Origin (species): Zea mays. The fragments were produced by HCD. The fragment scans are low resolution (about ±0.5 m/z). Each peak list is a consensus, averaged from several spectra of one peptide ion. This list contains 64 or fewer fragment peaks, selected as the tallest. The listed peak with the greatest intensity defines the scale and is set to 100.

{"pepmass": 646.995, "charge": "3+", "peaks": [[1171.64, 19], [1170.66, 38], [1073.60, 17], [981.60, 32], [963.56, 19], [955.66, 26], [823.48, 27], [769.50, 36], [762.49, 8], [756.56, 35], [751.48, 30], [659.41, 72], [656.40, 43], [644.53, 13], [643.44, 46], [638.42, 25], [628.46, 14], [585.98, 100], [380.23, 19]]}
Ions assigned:
659.41	y5
1073.60	y9
1170.66	y10
585.98	y10^2
656.40	b5
769.50	b6
981.60	b8
638.42	b5-18
751.48	b6-18
963.56	b8-18
628.46	a5
1171.64	y10 iso1
Suggested sequence: EELHFLPDVAEHFLSR
Conf.: good
Modified residues: none
Molecular formula: C89H131N23O26
Calculated monoisotopic mass: 1937.9636 Da
Cleavages seen: 5 of 15